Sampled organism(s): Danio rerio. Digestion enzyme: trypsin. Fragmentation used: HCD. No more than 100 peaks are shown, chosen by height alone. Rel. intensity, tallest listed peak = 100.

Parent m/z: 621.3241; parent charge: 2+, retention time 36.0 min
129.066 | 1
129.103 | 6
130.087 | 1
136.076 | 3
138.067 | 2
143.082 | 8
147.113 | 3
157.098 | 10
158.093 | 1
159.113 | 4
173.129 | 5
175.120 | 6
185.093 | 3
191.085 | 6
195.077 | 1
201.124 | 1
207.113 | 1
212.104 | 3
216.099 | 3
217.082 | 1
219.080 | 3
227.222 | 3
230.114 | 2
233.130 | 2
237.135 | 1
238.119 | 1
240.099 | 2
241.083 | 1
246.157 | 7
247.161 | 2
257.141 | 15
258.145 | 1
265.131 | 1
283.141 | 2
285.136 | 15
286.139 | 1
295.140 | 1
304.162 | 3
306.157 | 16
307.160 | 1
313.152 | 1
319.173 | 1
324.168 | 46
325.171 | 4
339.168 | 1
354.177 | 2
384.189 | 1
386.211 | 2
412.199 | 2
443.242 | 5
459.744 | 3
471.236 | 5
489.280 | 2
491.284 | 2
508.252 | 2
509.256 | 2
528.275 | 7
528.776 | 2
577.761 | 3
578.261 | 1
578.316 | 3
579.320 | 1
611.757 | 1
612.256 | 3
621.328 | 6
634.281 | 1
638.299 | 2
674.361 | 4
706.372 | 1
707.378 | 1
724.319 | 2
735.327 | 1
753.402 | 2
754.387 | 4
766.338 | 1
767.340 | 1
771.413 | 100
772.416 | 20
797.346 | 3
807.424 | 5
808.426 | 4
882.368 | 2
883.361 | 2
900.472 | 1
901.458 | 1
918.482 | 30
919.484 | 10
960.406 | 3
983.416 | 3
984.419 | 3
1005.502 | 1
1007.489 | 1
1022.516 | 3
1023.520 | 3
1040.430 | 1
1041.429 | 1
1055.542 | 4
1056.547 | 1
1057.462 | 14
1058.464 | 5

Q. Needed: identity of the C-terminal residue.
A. The residue is arginine (R).

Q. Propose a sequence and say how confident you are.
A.
1. SVHFPGQAVGSR: 0.99

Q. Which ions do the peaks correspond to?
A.
internal-VG-CO 129.103
internal-VG 157.098
y1-NH3 158.093
a2 159.113
y1 175.120
internal-VH 237.135
internal-HF-CO 257.141
internal-HF-CO isotope 258.145
internal-PGQ 283.141
internal-HF 285.136
internal-HF isotope 286.139
b3-H2O 306.157
b3-H2O isotope 307.160
y3 319.173
b3 324.168
b3 isotope 325.171
internal-PGQA 354.177
y8++ 386.211
a4 443.242
y9++ 459.744
b4 471.236
y5 489.280
y10++ 528.275
y10++ isotope 528.776
p++ 621.328
y7 674.361
y8-H2O 753.402
y8-NH3 754.387
y8 771.413
y8 isotope 772.416
y9-H2O 900.472
y9-NH3 901.458
y9 918.482
y9 isotope 919.484
y10 1055.542
y10 isotope 1056.547

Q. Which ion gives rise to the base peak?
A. The signal at m/z 771.413 is annotated y8: the last 8 residues (PGQAVGSR), charge 1+.